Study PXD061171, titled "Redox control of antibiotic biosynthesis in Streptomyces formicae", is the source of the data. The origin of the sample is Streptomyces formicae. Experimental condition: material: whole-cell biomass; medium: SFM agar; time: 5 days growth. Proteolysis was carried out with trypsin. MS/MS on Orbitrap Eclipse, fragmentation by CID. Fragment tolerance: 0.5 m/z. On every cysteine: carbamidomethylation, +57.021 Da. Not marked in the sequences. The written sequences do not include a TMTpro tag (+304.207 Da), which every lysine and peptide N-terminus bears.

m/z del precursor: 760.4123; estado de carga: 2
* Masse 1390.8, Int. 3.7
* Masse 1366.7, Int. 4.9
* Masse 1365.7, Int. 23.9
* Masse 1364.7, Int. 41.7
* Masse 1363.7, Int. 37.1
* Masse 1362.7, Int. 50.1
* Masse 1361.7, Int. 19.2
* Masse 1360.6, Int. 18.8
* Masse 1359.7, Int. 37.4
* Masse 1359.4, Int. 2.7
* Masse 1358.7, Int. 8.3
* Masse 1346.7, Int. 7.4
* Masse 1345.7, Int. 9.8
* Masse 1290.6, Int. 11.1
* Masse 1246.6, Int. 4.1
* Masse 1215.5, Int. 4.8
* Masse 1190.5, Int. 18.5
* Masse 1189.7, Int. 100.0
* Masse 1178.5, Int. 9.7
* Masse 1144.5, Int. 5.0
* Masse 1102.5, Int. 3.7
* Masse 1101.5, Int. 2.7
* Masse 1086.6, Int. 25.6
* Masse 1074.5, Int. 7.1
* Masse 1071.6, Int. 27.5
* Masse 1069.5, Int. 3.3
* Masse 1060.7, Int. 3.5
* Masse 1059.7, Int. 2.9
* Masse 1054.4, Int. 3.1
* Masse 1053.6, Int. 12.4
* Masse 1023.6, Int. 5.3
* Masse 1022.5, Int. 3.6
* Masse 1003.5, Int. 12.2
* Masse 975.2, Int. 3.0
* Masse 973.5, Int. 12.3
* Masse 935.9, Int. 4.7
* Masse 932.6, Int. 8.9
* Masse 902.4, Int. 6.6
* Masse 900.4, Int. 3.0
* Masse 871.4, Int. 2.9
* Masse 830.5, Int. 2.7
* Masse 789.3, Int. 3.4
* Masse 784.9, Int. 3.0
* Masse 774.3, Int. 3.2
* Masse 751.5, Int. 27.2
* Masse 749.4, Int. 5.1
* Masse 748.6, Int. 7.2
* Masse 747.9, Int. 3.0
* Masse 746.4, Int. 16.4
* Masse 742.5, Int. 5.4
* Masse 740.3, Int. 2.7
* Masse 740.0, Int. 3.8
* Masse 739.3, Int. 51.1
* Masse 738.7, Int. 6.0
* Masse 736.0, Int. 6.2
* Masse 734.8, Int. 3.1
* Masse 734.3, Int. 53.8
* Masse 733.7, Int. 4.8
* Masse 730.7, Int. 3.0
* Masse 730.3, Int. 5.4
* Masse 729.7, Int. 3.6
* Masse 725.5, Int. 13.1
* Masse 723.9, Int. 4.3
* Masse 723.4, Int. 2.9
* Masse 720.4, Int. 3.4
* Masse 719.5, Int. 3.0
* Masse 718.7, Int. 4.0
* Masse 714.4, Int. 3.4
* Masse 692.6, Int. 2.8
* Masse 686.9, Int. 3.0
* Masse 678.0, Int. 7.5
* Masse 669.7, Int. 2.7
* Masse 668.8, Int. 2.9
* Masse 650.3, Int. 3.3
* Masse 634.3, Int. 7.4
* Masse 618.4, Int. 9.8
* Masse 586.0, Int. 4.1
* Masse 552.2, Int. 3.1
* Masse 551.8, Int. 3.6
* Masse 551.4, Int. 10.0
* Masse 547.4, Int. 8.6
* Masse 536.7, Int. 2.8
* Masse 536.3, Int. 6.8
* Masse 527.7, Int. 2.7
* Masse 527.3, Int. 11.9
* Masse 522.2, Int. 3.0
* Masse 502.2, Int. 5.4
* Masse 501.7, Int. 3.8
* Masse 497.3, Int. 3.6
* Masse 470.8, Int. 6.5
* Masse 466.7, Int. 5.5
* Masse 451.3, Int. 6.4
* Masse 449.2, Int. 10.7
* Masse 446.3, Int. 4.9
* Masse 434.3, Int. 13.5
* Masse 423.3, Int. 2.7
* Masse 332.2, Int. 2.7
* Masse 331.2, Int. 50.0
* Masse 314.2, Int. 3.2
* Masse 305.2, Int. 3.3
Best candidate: ELAQWAADGVR - 0.99
Modifications: only the fixed ones | Elemental formula: C61[13C]7H107N17[15N]2O20 | Calculated mass: 1518.8115 Da | Error: -1.0 ppm | Cleavages seen: 10 of 10 | Neutral mass: 1518.810 Da | Residues the ladder does not order: none
Identified fragments:
  314.2 y3-NH3
  331.2 y3
  434.3 b1
  446.3 y4
  547.4 b2
  618.4 b3
  746.4 b4
  751.5 p-H2O++
  774.3 y7
  902.4 y8
  932.6 b5
  973.5 y9
  1003.5 b6
  1074.5 b7
  1086.6 y10
  1189.7 b8
  1190.5 b8 isotope
  1246.6 b9
  1345.7 b10
  1346.7 b10 isotope